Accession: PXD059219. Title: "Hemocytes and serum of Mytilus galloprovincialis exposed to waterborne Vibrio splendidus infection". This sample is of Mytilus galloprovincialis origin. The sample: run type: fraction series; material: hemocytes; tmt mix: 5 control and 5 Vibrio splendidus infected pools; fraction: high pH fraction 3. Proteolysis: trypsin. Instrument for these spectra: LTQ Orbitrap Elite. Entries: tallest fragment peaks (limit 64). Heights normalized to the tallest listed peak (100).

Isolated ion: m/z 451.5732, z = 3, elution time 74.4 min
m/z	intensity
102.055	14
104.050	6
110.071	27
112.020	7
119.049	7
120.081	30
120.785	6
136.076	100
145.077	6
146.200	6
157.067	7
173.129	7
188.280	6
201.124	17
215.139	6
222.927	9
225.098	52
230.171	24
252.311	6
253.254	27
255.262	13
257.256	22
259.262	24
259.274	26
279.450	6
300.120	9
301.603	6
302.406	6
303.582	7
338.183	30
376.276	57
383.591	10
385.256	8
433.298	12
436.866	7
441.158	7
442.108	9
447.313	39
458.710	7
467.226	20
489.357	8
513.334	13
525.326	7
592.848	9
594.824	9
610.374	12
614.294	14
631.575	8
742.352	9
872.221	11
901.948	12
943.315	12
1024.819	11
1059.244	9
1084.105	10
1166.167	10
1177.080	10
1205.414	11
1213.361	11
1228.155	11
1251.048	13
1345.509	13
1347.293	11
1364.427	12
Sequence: SHIEFEYAK[+229.1629] (0.99)
Modified residues: a TMT 6/10/11-plex tag on K9
Calculated mass: 1351.6975 Da
Error: +0.2 ppm
Share of listed intensity explained: 44%
Backbone bonds with an ion: 7 of 8
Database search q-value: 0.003
Species: Mytilus galloprovincialis
Residues whose order the peaks leave open: S1-H2
Ions assigned:
102.055	14	imm E
104.050	6	none
110.071	27	imm H
112.020	7	none
119.049	7	none
120.081	30	imm F
120.785	6	none
136.076	100	imm Y
145.077	6	none
146.200	6	none
157.067	7	none
173.129	7	none
188.280	6	none
201.124	17	none
215.139	6	none
222.927	9	none
225.098	52	b2
230.171	24	tag ion
252.311	6	none
253.254	27	none
255.262	13	none
257.256	22	none
259.262	24	none
259.274	26	none
279.450	6	none
300.120	9	none
301.603	6	none
302.406	6	none
303.582	7	none
338.183	30	b3
376.276	57	y1
383.591	10	none
385.256	8	none
433.298	12	none
436.866	7	none
441.158	7	none
442.108	9	none
447.313	39	y2
458.710	7	none
467.226	20	b4
489.357	8	none
513.334	13	none
525.326	7	none
592.848	9	none
594.824	9	none
610.374	12	y3
614.294	14	b5
631.575	8	none
742.352	9	none
872.221	11	none
901.948	12	none
943.315	12	none
1024.819	11	none
1059.244	9	none
1084.105	10	none
1166.167	10	none
1177.080	10	none
1205.414	11	none
1213.361	11	none
1228.155	11	none
1251.048	13	none
1345.509	13	none
1347.293	11	none
1364.427	12	none